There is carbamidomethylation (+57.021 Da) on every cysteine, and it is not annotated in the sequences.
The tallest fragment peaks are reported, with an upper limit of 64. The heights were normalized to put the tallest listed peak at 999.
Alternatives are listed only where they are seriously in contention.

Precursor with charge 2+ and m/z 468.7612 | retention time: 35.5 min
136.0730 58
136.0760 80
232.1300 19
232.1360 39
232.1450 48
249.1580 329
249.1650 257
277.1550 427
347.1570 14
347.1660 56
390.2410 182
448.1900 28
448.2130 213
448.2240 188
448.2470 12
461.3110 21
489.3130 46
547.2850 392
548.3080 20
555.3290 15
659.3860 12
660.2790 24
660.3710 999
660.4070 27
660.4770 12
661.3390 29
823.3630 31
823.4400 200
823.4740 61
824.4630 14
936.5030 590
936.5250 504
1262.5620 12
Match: IYLVTN[+0.9840]GR [almost certain, 99%]
Modified residues: deamidation on N6 | Calculated mass: 935.5076 Da | Precursor error: +0.2 ppm | Share of listed intensity explained: 60% | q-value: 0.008
Labelled peaks:
- y2, 232.14
- y3, 347.17
- y4, 448.21
- y5, 547.29
- y6, 660.37
- y7, 823.44
- b2, 277.16
- b3, 390.24
- b4, 489.31
- a2, 249.16
- a4, 461.31
- imm(Y), 136.08

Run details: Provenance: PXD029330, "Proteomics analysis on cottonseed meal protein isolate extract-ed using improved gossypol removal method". The sample was obtained from Gossypium hirsutum. Digestion was done with trypsin. MS/MS acquired on TripleTOF 6600.